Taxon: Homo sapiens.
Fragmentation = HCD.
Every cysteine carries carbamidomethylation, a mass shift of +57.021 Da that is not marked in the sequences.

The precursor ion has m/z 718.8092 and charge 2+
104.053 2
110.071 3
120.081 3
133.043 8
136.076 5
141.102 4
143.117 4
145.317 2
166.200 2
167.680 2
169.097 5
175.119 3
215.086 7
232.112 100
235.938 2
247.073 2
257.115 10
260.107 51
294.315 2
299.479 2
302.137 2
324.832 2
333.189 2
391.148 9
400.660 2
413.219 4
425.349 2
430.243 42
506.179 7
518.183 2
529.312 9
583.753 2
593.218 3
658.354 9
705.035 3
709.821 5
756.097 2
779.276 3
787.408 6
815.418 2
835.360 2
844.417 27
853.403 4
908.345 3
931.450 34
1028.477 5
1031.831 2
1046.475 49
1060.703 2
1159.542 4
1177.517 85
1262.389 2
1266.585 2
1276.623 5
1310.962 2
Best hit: CVMDSGEEVPGTR
Assignment confidence: 0.99
Chemical formula: C56H93N17O23S2 | Calculated mass: 1435.6072 Da | Mass error: -2.3 ppm | Order taken from the database: C1-V2, G6-E7, G11-T12
Ions assigned:
m/z 175.119: y1
m/z 333.189: y3
m/z 430.243: y4
m/z 529.312: y5
m/z 658.354: y6
m/z 844.417: y8
m/z 931.450: y9
m/z 1046.475: y10
m/z 1177.517: y11
m/z 260.107: b2
m/z 391.148: b3
m/z 506.179: b4
m/z 779.276: b7
m/z 413.219: y4-NH3
m/z 1028.477: y10-H2O
m/z 133.043: a1
m/z 232.112: a2
m/z 247.073: int(MD)
m/z 104.053: imm. M